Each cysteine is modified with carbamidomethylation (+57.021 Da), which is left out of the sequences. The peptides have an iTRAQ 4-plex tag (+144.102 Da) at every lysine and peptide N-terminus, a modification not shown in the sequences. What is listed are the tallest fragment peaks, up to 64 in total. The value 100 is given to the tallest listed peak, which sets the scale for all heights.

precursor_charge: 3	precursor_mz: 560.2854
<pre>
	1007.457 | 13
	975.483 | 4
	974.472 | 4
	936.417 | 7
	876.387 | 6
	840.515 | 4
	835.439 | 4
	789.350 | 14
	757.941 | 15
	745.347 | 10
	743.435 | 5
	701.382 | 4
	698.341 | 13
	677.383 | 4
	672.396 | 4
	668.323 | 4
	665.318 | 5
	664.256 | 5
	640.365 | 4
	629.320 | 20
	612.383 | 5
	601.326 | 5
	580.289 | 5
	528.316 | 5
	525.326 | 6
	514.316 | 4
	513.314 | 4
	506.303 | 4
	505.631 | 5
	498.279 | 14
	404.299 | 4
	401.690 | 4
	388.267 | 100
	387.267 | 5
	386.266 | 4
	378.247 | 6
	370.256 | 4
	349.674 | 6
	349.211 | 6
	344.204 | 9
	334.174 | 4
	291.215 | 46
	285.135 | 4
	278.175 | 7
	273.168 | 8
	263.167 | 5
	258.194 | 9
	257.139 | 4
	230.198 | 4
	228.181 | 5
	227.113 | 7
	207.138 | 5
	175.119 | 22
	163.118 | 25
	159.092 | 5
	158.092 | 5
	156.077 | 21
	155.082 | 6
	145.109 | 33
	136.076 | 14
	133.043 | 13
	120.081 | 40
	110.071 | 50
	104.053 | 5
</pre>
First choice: QAPGMCFAFHPK - 99%
Elemental formula: C71[13C]6H115N19[15N]2O17S2; Monoisotopic mass: 1677.8363 Da; Precursor error: -1.2 ppm; Explained intensity: 61%; Bond coverage: 10 of 11; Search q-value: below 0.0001; Source protein: Dynein axonemal intermediate chain 4 (Dnai4, E9PYY5); Protein positions: 619-630
Peak annotations: y1 291.22, y2 388.27, y3 525.33, y3 2+ 263.17, y4 672.40, y5 743.44, y10 2+ 668.32, b1 273.17, b2 344.20, b4 498.28, b5 629.32, b6 789.35, b7 936.42, b8 1007.46, y2-H2O 370.26, a5 601.33, internal PG 155.08, internal FH-CO 257.14, internal FH 285.14, internal PGMCFA 664.26, imm(M) 104.05, imm(H) 110.07, imm(F) 120.08, imm(C(cam)) 133.04, tag ion 145.11

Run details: Sample source (organism): Mus musculus. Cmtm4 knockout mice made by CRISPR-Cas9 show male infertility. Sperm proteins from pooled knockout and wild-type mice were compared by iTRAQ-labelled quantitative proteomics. Recorded for this sample: material: sperm; itraq mix: Cmtm4 knockout and wild type. Protease used: trypsin. These spectra were measured on Q Exactive.